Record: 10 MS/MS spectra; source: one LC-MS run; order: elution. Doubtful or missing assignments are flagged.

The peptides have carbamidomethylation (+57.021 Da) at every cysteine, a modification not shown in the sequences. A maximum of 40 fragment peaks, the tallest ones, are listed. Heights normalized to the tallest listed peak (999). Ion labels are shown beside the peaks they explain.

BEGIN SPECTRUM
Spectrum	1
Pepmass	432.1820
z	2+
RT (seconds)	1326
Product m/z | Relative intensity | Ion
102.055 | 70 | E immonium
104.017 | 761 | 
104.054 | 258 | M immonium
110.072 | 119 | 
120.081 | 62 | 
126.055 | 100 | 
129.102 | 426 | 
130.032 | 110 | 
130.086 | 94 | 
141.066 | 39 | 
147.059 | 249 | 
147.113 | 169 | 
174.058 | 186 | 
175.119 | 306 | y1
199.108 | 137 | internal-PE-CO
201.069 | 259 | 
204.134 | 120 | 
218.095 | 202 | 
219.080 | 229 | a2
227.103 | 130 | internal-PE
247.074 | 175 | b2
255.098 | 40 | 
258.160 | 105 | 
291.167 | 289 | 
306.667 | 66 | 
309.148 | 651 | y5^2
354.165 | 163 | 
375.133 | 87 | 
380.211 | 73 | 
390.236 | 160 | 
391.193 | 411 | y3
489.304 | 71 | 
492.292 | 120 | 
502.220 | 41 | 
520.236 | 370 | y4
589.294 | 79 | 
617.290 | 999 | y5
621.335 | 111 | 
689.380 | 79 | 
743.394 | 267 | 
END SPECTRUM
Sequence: MDPESER
ID confidence: fairly confident, 95%
Calculated monoisotopic mass: 862.3491 Da; Bonds covered: 4 of 6; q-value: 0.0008; Species: Homo sapiens

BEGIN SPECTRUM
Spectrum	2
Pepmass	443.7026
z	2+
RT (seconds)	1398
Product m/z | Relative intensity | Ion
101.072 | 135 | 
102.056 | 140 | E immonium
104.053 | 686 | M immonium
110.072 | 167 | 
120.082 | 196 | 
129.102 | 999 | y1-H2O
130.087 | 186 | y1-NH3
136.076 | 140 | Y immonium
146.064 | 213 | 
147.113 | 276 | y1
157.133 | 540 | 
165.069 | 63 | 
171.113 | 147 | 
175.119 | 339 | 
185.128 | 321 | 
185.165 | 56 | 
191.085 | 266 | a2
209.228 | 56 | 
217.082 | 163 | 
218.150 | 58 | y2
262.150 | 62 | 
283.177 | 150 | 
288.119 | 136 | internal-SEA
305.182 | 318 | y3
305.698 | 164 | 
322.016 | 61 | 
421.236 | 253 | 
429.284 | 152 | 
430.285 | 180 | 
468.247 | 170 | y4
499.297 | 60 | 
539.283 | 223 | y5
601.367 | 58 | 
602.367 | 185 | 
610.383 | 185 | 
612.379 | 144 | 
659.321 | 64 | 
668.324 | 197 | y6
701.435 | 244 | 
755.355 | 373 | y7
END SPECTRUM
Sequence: MSEAYSAK
ID confidence: confident, 99%
Calculated monoisotopic mass: 885.3902 Da; Bonds covered: 7 of 7; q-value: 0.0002; Species: Homo sapiens

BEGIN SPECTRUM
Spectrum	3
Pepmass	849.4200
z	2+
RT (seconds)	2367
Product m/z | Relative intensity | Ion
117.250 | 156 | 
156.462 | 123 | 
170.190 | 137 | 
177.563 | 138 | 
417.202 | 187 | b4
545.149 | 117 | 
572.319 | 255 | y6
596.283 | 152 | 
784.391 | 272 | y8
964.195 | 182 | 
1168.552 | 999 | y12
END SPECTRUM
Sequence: VSTEIPASEPDGPSVGR
ID confidence: fairly confident, 90%
Calculated monoisotopic mass: 1696.8268 Da; Bonds covered: 4 of 16; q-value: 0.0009; Species: Homo sapiens

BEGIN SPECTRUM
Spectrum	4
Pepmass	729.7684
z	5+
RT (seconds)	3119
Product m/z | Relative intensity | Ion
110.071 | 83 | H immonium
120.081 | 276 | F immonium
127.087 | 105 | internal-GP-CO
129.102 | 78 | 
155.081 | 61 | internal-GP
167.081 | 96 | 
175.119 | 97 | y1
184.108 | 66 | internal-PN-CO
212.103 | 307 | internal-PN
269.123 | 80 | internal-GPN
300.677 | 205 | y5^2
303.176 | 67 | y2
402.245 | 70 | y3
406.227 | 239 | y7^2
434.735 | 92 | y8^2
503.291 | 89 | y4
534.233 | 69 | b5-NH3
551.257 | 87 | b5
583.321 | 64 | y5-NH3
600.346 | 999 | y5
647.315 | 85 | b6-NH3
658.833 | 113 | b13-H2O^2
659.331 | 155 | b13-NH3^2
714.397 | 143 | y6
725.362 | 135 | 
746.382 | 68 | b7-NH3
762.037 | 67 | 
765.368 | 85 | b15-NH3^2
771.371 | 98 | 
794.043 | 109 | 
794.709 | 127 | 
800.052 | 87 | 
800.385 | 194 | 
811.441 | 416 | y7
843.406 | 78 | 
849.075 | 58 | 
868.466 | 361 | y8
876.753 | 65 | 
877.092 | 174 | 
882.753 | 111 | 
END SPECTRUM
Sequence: QDHGLIVSGPSKDPDLASGHGPYSFTLGPNPTVQR
ID confidence: fairly confident, 90%
Calculated monoisotopic mass: 3643.8019 Da; Bonds covered: 9 of 34; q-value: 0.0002; Species: Homo sapiens

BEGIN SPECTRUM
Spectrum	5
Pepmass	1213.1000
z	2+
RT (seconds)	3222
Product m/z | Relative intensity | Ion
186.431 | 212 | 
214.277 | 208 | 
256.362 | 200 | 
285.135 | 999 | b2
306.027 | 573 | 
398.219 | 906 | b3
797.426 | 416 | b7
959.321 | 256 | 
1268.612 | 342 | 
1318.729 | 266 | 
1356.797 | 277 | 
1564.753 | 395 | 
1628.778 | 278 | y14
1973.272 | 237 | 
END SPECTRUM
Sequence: FHILSQAPAQPSPDM(ox)FQLEPR
ID confidence: tentative, 60%
Competing matches: something else [tentative, 40%]

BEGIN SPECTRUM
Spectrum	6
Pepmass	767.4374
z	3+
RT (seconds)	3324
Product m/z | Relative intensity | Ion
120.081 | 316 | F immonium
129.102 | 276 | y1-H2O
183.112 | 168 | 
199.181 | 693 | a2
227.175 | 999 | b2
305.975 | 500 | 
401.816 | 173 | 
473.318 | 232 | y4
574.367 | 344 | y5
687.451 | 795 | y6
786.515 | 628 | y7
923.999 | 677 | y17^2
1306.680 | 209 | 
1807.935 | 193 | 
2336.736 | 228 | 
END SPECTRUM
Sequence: ILLNPQDKDGSFSVVITGLRK
ID confidence: fairly confident, 90%
Calculated monoisotopic mass: 2299.2900 Da; Bonds covered: 6 of 20; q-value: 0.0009; Species: Homo sapiens

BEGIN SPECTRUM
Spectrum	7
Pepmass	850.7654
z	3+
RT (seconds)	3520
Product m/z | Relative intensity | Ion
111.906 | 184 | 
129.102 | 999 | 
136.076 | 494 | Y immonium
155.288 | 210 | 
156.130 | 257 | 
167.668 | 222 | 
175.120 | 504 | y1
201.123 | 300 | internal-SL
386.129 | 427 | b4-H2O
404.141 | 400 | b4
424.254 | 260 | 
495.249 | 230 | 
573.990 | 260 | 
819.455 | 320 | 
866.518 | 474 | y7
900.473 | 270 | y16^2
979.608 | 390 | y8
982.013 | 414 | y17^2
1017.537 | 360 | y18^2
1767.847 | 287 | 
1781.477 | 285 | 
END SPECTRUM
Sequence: DSNSLAYYNMANGAVIHLALKER
ID confidence: fairly confident, 90%
Calculated monoisotopic mass: 2549.2697 Da; Bonds covered: 7 of 22; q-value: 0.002; Species: Homo sapiens

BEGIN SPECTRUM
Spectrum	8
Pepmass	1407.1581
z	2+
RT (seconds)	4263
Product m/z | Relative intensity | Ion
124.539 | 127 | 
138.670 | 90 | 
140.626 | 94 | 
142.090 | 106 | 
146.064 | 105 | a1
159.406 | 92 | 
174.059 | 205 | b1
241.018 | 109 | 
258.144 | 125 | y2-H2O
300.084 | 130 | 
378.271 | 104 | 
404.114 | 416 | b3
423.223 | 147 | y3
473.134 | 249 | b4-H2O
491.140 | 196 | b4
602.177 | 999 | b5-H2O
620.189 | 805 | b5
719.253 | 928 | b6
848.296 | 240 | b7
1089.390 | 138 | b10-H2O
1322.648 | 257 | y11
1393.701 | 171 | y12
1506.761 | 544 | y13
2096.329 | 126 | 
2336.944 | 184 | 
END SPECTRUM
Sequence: (ac)-MDDSEVESTASILASVKEQEAQFEK
ID confidence: fairly confident, 90%
Calculated monoisotopic mass: 2812.2961 Da; Bonds covered: 10 of 24; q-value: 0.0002; Species: Homo sapiens

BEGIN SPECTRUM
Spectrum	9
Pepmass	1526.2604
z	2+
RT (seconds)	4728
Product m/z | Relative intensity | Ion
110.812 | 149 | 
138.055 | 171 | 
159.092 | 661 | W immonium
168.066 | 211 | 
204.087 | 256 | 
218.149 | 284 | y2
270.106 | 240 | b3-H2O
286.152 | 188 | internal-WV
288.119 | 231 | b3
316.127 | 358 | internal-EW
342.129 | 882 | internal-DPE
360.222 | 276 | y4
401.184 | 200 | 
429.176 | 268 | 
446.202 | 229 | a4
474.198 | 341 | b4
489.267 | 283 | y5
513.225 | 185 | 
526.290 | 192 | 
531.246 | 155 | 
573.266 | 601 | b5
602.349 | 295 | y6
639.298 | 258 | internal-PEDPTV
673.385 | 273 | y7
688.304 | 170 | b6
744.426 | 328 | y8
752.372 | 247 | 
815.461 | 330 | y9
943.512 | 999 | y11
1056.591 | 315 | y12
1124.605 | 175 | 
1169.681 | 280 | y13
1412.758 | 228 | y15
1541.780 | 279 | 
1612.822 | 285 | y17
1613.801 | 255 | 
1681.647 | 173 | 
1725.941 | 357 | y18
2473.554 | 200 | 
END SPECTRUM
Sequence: GTEWVDPEDPTVIAENELLGAAAAIEAAAK
ID confidence: confident, 99%
Calculated monoisotopic mass: 3050.5084 Da; Bonds covered: 17 of 29; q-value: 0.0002; Species: Homo sapiens

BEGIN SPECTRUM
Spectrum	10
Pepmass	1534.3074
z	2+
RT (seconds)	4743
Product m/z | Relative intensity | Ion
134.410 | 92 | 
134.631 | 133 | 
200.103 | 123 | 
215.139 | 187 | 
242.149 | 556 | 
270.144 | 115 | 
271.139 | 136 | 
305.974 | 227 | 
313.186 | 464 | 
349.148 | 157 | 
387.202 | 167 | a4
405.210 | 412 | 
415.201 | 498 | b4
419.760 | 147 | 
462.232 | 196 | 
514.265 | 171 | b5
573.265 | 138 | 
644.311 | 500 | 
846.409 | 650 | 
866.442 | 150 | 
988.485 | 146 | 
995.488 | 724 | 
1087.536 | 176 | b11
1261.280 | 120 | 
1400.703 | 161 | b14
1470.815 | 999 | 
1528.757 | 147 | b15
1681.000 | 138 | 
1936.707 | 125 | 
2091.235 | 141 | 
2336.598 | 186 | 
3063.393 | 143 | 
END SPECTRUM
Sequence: VPSMVSTSLNAEALQYLQGYLQAASVTLL
ID confidence: tentative, 60%
Competing matches: something else [tentative, 40%]

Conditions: Sample species: Homo sapiens. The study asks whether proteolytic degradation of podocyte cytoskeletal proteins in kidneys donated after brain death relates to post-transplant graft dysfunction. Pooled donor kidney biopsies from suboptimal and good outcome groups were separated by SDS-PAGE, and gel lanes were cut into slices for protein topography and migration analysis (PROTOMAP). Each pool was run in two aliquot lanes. Sample conditions: run type: fraction series; material: kidney cortex biopsy, pooled; fraction: gel slice 07. Enzymatic digestion was performed using trypsin. MS/MS acquired on Q Exactive HF.